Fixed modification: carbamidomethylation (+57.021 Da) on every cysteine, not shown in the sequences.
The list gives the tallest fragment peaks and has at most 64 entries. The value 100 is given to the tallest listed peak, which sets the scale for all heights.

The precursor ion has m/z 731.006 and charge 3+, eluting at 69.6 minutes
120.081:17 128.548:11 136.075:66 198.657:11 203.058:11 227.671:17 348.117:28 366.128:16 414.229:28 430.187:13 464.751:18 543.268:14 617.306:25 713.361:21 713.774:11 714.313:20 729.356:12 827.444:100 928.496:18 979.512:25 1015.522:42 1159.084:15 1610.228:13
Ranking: {"DSYYMTSSQLSTPLQQWR": "fairly high, 90%"}
Modifications: none
Calculated monoisotopic mass: 2190.0052 Da
Explained intensity: 66%
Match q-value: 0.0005
Observed mass: 2189.996 Da
Order not shown by the fragments: D1-Y3, Y4-L10, P13-L14, Q15-R18
Labelled peaks: 136.075 (immonium Y) | 348.117 (b3-H2O) | 366.128 (b3) | 414.229 (y6++) | 464.751 (y7++) | 617.306 (y4) | 713.361 (y5-NH3) | 827.444 (y6) | 928.496 (y7) | 1015.522 (y8)

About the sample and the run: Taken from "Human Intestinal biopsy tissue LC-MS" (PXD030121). organism=Homo sapiens. Sample conditions: material: colon biopsy tissue; clinical group: severe ulcerative colitis; treatment: none (no infliximab history). Digestion enzyme: trypsin. Run on Orbitrap Exploris 480, fragmented with HCD.